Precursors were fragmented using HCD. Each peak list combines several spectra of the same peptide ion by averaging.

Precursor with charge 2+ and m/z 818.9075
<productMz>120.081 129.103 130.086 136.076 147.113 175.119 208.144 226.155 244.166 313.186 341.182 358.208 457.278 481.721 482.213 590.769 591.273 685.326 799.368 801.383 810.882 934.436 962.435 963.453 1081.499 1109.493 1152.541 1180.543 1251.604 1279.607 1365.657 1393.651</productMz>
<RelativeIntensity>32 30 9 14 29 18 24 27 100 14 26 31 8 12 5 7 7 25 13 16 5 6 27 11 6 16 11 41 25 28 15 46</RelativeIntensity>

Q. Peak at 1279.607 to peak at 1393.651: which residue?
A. The gap comes to 114.044. The residue that fits is asparagine (N), residue mass 114.043.

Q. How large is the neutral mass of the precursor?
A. Taking the proton mass 1.00728 off the m/z and then multiplying by 2 gives 1635.800 Da.

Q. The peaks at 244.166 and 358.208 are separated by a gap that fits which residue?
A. The gap equals 114.042 and corresponds to asparagine (N), which has a residue mass of 114.043.

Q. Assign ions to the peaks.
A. Imm-F 120.081; y1-18 129.103; y1-17 130.086; Imm-Y 136.076; y1 147.113; y2-18 226.155; y2 244.166; y3-17 341.182; y3 358.208; y4 457.278; b8(2+) 481.721; b10(2+) 590.769; b10(2+) 13C 591.273; b6 685.326; b7 799.368; a8 934.436; b8 962.435; b8 13C 963.453; a9 1081.499; b9 1109.493; a10 1152.541; b10 1180.543; a11 1251.604; b11 1279.607; a12 1365.657; b12 1393.651

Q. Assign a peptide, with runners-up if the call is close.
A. RLENGDNYFAVNPK (confidence 99%)